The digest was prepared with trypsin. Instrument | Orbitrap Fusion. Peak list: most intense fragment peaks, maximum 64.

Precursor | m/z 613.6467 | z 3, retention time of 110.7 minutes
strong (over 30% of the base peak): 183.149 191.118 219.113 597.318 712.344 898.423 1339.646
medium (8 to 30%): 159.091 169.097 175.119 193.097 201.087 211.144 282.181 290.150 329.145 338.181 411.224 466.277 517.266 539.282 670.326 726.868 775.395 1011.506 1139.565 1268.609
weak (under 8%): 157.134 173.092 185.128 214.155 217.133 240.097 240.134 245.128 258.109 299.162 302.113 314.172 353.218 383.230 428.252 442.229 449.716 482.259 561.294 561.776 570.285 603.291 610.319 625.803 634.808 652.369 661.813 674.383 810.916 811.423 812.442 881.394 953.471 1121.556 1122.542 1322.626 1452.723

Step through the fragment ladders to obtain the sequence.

Given a precursor m/z of 613.6467 and a charge of 3+, the neutral mass equals 1837.918 Da.

Take water plus a proton (19.018) as the start and read the y series from the C-terminus:
y1 175.119: +156.101 = R
y2 338.181: +163.062 = Y
y3 466.277: +128.096 = K
y4 597.318: +131.041 = M
y5 712.344: +115.026 = D
y6 898.423: +186.079 = W
y7 1011.506: +113.083 = L/I
y8 1139.565: +128.059 = Q
y9 1268.609: +129.044 = E
y10 1339.646: +71.037 = A
y11 1452.723: +113.077 = L/I
From the final y ion to the whole peptide (MH+): 386.20 = an open gap

b ions read from the N-terminal end; the starting point is a proton (1.007):
b2 219.113: +218.106 = possibly A + F (order not shown)
b3 290.150: +71.037 = A

The complement of y 1452.723 lies 97.06 from b 290.150: P

Together the steps give [gap 218.106]APLAEQLWDMKYR, with each open stretch written as its mass. L = Leu or Ile.

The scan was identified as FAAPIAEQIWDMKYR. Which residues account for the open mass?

218.106 Da is FA, whose residues add up to 218.106.
Whole peptide: calculated 1837.919 Da, measured 1837.918.

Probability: 0.99
Fragment annotation:
175.119 y1
338.181 y2
466.277 y3
597.318 y4
299.162 y4++
712.344 y5
898.423 y6
449.716 y6++
1011.506 y7
1139.565 y8
570.285 y8++
1268.609 y9
634.808 y9++
1339.646 y10
670.326 y10++
1452.723 y11
726.868 y11++
775.395 y12++
517.266 y12+++
810.916 y13++
219.113 b2
290.150 b3
881.394 y6-NH3
1121.556 y8-H2O
1122.542 y8-NH3
561.776 y8-NH3++
625.803 y9-H2O++
1322.626 y10-NH3
661.813 y10-NH3++
191.118 a2
157.134 internal IA-CO
169.097 internal AP
173.092 internal AE-CO
183.149 internal PI-CO
185.128 internal IA
201.087 internal AE
211.144 internal PI
240.097 internal EQ-H2O
240.134 internal AAP
258.109 internal EQ
282.181 internal API
302.113 internal WD
314.172 internal IAE
329.145 internal AEQ
353.218 internal AAPI
411.224 internal PIAE
442.229 internal IAEQ
539.282 internal PIAEQ
652.369 internal PIAEQI
159.091 imm. W
811.423 y13++ 13C